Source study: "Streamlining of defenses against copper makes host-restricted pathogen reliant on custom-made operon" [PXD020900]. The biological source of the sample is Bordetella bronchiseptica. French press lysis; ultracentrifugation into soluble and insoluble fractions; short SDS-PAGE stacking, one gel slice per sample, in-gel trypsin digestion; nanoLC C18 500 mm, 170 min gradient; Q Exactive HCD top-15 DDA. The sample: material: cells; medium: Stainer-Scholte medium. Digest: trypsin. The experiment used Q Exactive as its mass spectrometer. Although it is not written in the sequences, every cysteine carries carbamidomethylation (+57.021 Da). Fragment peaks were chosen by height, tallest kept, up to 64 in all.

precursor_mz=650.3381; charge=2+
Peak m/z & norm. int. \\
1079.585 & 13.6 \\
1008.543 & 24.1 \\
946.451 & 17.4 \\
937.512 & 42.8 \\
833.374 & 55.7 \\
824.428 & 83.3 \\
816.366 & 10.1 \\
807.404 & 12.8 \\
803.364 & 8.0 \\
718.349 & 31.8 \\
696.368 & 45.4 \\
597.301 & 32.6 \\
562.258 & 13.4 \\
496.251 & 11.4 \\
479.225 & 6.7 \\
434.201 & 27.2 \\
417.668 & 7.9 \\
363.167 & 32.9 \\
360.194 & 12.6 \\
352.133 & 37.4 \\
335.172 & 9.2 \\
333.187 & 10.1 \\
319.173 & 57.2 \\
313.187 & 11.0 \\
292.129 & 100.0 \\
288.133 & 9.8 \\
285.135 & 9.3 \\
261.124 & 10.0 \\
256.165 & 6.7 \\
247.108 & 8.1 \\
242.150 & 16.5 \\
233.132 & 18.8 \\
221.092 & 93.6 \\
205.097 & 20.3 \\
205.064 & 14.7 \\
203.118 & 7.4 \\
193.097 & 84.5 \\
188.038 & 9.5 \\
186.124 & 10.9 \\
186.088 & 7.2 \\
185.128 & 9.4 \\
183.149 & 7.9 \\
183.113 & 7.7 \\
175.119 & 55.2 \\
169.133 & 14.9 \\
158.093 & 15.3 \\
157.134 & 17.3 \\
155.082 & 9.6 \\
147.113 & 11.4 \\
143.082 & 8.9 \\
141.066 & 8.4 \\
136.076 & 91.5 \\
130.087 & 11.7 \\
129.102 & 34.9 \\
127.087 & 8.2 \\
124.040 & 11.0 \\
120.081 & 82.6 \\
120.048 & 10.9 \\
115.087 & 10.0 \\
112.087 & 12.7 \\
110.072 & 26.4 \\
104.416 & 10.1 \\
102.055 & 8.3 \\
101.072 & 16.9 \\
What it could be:
  GYAAIQVTYGTR	99%
PTMs: none | Mass error: -0.2 ppm | Bond coverage: 9 of 11 | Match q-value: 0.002 | Protein match: Large ribosomal subunit protein uL3 (rplC, Q7WRC5) | Peptide ends: one end was not made by the enzyme
Ion assignments: imm(Q) 101.07; imm(R-NH3) 112.09; internal-AA-CO 115.09; imm(Y) 136.08; internal-AA 143.08; internal-AI-CO 157.13; y1-NH3 158.09; y1 175.12; internal-AI 185.13; a2 193.10; b2 221.09; internal-IQ 242.15; internal-AAI 256.17; b3 292.13; internal-AIQ 313.19; y3 333.19; a4 335.17; b4 363.17; y4-NH3 479.23; y4 496.25; y5 597.30; y6 696.37; y7-NH3 807.40; y7 824.43; y8 937.51; y9 1008.54; y10 1079.59